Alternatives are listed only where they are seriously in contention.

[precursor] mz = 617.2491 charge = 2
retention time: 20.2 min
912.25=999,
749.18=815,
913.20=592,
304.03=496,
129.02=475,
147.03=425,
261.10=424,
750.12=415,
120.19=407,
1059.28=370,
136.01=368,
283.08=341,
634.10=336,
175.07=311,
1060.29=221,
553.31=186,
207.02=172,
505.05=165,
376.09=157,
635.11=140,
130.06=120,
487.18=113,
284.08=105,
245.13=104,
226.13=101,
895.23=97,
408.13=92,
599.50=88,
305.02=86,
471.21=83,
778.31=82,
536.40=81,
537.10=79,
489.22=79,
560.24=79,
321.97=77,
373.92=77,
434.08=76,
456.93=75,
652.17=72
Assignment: SSFYDEEDNK 0.99
Molecular formula: C52H72N12O23
Calculated mass: 1232.4833 Da
Error: +0.3 ppm
Intensity explained: 73%
Bonds covered: 7 of 9
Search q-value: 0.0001
Source protein: acetyl-CoA carboxylase (LOC108715603, A0A1L8HZX3)
Species: Xenopus laevis
Observed mass: 1232.484 Da
Residues the ladder does not order: N9-K10
Peak annotations: 261.10 (y2); 376.09 (y3); 505.05 (y4); 634.10 (y5); 749.18 (y6); 912.25 (y7); 1059.28 (y8); 175.07 (b2); 321.97 (b3); 129.02 (y1-H2O); 487.18 (y4-H2O); 895.23 (y7-NH3); 304.03 (b3-H2O); 147.03 (y1 or a2); 136.01 (imm. Y); 635.11 (y5 iso1); 750.12 (y6 iso1); 913.20 (y7 iso1); 1060.29 (y8 iso1)

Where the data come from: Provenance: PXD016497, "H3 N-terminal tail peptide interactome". Sample: Xenopus laevis. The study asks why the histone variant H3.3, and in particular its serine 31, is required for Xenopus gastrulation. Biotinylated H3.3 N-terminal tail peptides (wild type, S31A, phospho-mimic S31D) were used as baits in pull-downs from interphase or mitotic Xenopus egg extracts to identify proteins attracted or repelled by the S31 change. Sample details: material: egg extract; extract: biotinylated H3.3 N-terminal tail peptide pull-down, streptavidin beads. The protease used was trypsin. Instrument = Orbitrap Fusion; fragmentation = HCD. Fragment masses are of low resolution, good to about 0.5 m/z.